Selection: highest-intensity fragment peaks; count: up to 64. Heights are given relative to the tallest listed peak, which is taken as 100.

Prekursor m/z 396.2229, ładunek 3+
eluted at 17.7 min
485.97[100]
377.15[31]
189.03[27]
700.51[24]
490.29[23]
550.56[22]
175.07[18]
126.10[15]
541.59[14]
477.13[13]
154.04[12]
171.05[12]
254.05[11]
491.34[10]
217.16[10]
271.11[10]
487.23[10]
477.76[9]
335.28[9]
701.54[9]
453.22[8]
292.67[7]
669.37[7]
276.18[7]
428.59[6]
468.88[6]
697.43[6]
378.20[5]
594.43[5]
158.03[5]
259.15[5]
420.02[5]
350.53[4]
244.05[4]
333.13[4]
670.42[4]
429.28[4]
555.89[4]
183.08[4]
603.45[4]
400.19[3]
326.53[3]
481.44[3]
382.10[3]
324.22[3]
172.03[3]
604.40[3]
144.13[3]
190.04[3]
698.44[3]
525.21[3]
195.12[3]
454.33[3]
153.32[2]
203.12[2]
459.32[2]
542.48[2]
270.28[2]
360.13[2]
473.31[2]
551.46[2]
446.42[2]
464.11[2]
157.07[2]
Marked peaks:
m/z 175.07: y1
m/z 276.18: y2
m/z 377.15: y3
m/z 490.29: y4
m/z 603.45: y5
m/z 700.51: y6
m/z 485.97: y8 2+
m/z 550.56: y9 2+
m/z 217.16: b2
m/z 487.23: b4
m/z 292.67: b5 2+
m/z 697.43: b6
m/z 259.15: y2-NH3
m/z 473.31: y4-NH3
m/z 189.03: a2 or y3 2+
m/z 378.20: y3 iso1
m/z 491.34: y4 iso1
m/z 698.44: b6 iso1
m/z 701.54: y6 iso1
Possible peptides:
1. SENRPILTTR (very high, 99%)
Modified residues: none
Elemental formula: C49H87N17O17
Calculated monoisotopic mass: 1185.6466 Da
Precursor error: +0.2 ppm
Share of listed intensity explained: 58%
Bond coverage: 8 of 9
Source protein: Catalase (katA, A0A1S1NVM4)
Protein positions: 2-11
Species: Methylorubrum extorquens
Observed mass: 1185.647 Da

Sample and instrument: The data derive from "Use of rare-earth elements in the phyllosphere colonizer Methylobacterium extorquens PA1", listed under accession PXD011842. Species sampled: Methylorubrum extorquens PA1. Conditions of this sample: strain: PA1; material: bacterial cells. The proteins were cleaved with trypsin. Tandem mass spectra were obtained on Orbitrap Fusion by means of HCD fragmentation. Fragment tolerance: 0.5 m/z.